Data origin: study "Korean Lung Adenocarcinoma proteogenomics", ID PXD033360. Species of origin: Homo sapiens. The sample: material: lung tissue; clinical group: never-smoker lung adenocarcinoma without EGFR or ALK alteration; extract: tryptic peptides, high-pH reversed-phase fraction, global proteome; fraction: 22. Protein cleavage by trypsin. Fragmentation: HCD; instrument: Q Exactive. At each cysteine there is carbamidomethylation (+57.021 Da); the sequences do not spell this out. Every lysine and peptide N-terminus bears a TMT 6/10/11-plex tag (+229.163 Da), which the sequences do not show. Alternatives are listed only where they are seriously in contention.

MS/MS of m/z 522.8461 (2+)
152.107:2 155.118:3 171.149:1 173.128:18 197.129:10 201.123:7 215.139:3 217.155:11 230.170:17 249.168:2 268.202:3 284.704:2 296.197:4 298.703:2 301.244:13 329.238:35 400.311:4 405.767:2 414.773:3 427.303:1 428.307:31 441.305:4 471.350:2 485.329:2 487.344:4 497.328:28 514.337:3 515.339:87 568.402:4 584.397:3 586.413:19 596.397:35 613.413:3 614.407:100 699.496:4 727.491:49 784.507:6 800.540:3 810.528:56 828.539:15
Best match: VVSVLTVV
Chance of being right: 0.99
Runners-up: nothing close
Modified residues: only the fixed ones
Chemical formula: C46[13C]4H90N9[15N]O13
Error: -1.6 ppm
Matched intensity: 92%
Bond coverage: 6 of 7
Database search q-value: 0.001
Measured neutral mass: 1043.678 Da
Peak identities:
m/z 173.128: internal TV-CO
m/z 197.129: internal LT-H2O
m/z 201.123: internal TV
m/z 215.139: internal LT
m/z 217.155: y2
m/z 230.170: tag ion
m/z 301.244: a1
m/z 329.238: b1
m/z 400.311: a2
m/z 428.307: b2
m/z 487.344: a3
m/z 497.328: b3-H2O
m/z 514.337: precursor-NH3++
m/z 515.339: b3
m/z 586.413: a4
m/z 596.397: b4-H2O
m/z 614.407: b4
m/z 699.496: a5
m/z 727.491: b5
m/z 800.540: a6
m/z 810.528: b6-H2O
m/z 828.539: b6